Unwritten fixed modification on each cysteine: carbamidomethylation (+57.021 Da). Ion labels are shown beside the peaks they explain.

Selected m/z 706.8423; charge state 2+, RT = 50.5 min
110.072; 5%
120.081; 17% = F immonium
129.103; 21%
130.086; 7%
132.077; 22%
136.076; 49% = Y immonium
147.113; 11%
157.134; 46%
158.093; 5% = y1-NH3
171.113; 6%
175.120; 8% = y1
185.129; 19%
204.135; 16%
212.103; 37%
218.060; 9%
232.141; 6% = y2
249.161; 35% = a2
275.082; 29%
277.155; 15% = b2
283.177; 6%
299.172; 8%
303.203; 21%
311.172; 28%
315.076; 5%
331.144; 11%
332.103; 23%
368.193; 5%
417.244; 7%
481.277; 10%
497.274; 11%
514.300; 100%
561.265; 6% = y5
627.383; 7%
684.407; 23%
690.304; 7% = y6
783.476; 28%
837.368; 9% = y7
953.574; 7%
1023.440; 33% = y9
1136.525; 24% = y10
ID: IYIGEFEAEEGR (confident, 99%)
Mods: none; Elemental formula: C63H93N15O22; Calculated mass: 1411.6620 Da; Cleavages seen: 7 of 11; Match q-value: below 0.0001; Protein: tRNA uridine 5-carboxymethylaminomethyl modification enzyme MnmG (mnmG, A0AA87NN89); Protein positions: 176-187; Residues the ladder does not order: I1-Y2, G4-E5, A8-E10
Probable co-eluting peptide: AINCGIVGLPNVGK/2 at m/z 706.39, with 147.113 -> y1; 185.129 -> b2; 204.135 -> y2; 299.172 -> b3; 303.203 -> y3; 417.244 -> y4; 514.300 -> y5; 627.383 -> y6; 684.407 -> y7; 783.476 -> y8; 953.574 -> y10

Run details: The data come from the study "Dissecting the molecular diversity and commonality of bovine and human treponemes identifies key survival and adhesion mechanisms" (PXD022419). Comparative genomics of bovine digital dermatitis treponemes, human treponemes and a bovine gastrointestinal treponeme, supported by shotgun proteomics of the sequenced strains grown in routine culture. Proteomes were used to confirm expression of genes unique to bovine strains, such as the phosphate utilisation cluster and the mannuronic acid sugar pathway. Conditions of this sample: material: cell pellet. Proteolytic enzyme: trypsin. The instrument in this experiment was Q Exactive.